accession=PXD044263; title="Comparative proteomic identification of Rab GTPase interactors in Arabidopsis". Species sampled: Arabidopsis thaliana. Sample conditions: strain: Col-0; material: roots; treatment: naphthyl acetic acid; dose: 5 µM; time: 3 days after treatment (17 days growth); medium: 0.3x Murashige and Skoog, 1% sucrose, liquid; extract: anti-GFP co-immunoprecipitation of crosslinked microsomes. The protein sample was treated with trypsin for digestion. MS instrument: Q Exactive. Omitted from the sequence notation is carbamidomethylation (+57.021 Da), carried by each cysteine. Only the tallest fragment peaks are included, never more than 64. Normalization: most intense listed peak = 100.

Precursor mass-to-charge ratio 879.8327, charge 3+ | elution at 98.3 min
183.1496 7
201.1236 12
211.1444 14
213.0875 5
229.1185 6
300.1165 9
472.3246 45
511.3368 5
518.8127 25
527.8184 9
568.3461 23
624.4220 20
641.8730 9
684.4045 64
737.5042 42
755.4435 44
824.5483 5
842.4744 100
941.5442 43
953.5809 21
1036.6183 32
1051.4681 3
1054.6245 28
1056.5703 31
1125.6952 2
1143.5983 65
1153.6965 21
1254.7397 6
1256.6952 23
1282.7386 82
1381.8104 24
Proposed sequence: RILQLLSETVEVLSDVSAPDLALR [0.99]
Elemental formula: C116H201N31O38; Backbone bonds with an ion: 15 of 23; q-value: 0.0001; Precursor neutral mass: 2636.476 Da; Order taken from the database: R1-Q4, S7-E8, P19-D20, L21-R24
Fragment assignments:
mz,ion
842.4744,y8
1282.7386,b11
1143.5983,y11
684.4045,y6
472.3246,y4
755.4435,y7
941.5442,y9
737.5042,b6
1036.6183,b9-H2O
1056.5703,y10
1054.6245,b9
518.8127,b9-H2O++
1381.8104,b12
1256.6952,y12
568.3461,b10-H2O++
953.5809,b8
1153.6965,b10
624.4220,b5
201.1236,LS internal
641.8730,b11++
527.8184,b9++
229.1185,VE internal
1254.7397,a11
511.3368,b4
213.0875,PD internal
1125.6952,a10